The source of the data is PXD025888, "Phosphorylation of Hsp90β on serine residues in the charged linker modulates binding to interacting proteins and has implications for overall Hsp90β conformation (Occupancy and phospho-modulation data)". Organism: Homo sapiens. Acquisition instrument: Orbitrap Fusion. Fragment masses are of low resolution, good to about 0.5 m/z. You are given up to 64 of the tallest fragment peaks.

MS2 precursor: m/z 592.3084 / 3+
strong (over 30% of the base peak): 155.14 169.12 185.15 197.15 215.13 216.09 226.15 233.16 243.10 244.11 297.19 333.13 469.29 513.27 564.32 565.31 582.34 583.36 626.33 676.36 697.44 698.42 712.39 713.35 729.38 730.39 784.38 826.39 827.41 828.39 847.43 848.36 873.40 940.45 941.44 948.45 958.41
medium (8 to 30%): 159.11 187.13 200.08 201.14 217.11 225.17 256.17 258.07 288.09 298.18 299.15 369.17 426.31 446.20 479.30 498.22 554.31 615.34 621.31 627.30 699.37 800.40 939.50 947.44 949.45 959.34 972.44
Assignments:
y(1): 155.14
y(2): 226.15
y(3): 297.19
y(4): 426.31
y(5): 513.27
y(6): 676.36
y(8): 847.43
b(3)^2: 200.08
b(4): 469.29
b(5): 582.34
b(6): 729.38
b(7): 800.40
y(9)-18^2: 479.30
b(5)-18: 564.32
a(2): 256.17
a(5): 554.31
b(5) iso1: 583.36
b(6) iso1: 730.39
y(8) iso1: 848.36
Best match: K(+8)FNALFAQGNYSEAAK(+8) (high)
Modifications: a heavy SILAC label on K1 and a heavy SILAC label on K16; Molecular formula: C68[13C]12H119N17[15N]4O24; Monoisotopic mass: 1773.9021 Da; Species: Homo sapiens; Neutral mass: 1773.903 Da